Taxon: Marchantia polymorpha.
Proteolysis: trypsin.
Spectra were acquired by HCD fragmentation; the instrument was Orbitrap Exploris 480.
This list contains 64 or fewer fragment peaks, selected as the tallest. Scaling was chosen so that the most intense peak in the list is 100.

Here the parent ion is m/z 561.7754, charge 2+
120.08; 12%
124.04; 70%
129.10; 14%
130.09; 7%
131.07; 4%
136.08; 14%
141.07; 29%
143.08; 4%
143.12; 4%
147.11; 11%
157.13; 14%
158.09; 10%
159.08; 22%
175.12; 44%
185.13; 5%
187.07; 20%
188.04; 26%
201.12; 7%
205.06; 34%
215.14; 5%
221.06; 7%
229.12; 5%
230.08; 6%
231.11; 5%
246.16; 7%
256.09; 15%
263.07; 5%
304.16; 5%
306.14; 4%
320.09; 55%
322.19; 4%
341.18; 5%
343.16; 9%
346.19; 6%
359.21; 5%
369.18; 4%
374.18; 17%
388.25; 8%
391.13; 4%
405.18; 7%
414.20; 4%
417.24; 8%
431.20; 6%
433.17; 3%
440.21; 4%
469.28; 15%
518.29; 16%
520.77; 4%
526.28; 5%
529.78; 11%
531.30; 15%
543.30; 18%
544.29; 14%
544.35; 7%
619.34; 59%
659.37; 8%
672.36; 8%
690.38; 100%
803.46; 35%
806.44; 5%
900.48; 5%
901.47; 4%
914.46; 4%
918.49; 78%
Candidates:
#1 GM[Oxidation]DLATTLER (0.99)
Mods: oxidation on M2
Molecular formula: C45H79N13O18S
Mass error: -2.2 ppm
Bonds covered: 8 of 9
From protein: non-specific serine/threonine protein kinase (AXG93_2587s1380, A0A176WSA1)
Protein positions: 579-588
Protein's organism: Marchantia polymorpha
Measured neutral mass: 1121.536 Da
Peak labels:
141.07 → b2-CH4SO
157.13 → internal-LA-CO
158.09 → y1-NH3
175.12 → y1
185.13 → internal-LA
201.12 → internal-DL-CO
205.06 → b2
215.14 → internal-TL
229.12 → internal-DL
256.09 → b3-CH4SO
263.07 → internal-M[Oxidation]D
304.16 → y2
320.09 → b3
369.18 → b4-CH4SO
405.18 → a4
417.24 → y3
433.17 → b4
440.21 → b5-CH4SO
518.29 → y4
529.78 → precursor-CH4SO(2+)
619.34 → y5
672.36 → y6-H2O
690.38 → y6
803.46 → y7
900.48 → y8-H2O
901.47 → y8-NH3
918.49 → y8